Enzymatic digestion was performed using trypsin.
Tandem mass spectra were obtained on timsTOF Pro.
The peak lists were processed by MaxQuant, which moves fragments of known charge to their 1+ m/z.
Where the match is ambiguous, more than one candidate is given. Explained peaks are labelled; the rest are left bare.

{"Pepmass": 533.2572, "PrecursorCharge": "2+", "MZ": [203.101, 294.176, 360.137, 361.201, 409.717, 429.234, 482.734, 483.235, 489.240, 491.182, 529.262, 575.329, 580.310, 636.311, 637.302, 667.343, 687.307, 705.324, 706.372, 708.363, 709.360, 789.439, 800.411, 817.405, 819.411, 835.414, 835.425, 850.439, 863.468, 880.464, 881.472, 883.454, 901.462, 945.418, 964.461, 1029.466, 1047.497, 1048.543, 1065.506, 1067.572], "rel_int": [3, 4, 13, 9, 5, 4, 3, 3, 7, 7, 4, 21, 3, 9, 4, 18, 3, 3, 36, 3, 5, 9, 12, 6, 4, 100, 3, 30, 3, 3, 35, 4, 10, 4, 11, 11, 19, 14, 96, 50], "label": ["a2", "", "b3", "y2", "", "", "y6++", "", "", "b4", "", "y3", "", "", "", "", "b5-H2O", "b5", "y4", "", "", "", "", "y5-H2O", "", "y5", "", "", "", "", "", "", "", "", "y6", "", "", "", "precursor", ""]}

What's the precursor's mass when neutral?
Neutral mass: 1064.500 Da; formula: (m/z − 1.00728) × 2.

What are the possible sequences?
TEEMK[hydroxyisobutyryl]WR
ID confidence: highly likely
Runners-up: none

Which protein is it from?
Prostaglandin E synthase 2 (Ptges2, Q8BWM0), residues 228 to 234.

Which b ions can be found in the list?
b3, b4 and b5.

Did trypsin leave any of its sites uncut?
None present.